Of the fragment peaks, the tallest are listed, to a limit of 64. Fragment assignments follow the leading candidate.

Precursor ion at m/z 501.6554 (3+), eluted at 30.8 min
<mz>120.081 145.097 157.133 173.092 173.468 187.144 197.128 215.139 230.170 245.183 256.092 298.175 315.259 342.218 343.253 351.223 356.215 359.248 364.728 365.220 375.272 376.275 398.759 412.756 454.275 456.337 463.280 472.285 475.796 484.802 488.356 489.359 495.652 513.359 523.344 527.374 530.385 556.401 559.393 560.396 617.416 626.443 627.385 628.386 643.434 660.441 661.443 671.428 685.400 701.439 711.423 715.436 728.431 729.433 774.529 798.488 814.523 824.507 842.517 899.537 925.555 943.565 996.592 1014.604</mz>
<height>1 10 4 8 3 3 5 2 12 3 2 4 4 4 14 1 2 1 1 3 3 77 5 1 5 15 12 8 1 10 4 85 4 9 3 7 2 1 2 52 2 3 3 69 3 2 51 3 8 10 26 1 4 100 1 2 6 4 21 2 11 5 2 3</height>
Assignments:
376.275,y1
489.359,y2
245.183,y2 2+
560.396,y3
661.443,y4
774.529,y5
343.253,b1
456.337,b2
513.359,b3
628.386,b4
729.433,b5
842.517,b6
943.565,b7
1014.604,b8
359.248,y1-NH3
643.434,y4-H2O
711.423,b5-H2O
824.507,b6-H2O
925.555,b7-H2O
996.592,b8-H2O
315.259,a1
701.439,a5
814.523,a6
495.652,p-H2O 3+
145.097,TA-CO internal
173.092,TA internal
187.144,TL-CO internal
197.128,TL-H2O internal
215.139,TL internal
230.170,tag ion
Sequence: (tmt)-IIGDTLTALK(tmt)
Confidence: almost certain
Other candidates: nothing close
Modified residues: a TMT 6/10/11-plex tag on the N-terminus and a TMT 6/10/11-plex tag on K10
Calculated mass: 1501.9485 Da
Precursor error: -2.8 ppm
Share of listed intensity explained: 84%
Backbone bonds with an ion: 9 of 9
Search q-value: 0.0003
Source protein: Alpha-keto ester reductase-like protein (CTHT_0006030, G0RYA8)
Species: Chaetomium thermophilum
Precursor neutral mass: 1501.944 Da

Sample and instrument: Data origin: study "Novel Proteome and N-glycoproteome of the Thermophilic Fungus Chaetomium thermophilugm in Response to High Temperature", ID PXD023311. The specimen is from Thermochaetoides thermophila. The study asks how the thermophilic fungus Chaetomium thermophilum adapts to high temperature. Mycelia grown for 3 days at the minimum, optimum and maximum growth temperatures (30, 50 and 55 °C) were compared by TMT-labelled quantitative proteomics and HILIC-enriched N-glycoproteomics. Experimental condition: strain: CGMCC 3.17990; material: mycelium; medium: CCM medium; time: 3 days growth; temperature: 30, 50 and 55 °C mixed in one TMT set; fraction: 1. The proteins had been digested by trypsin. Acquisition: HCD on Q Exactive Plus.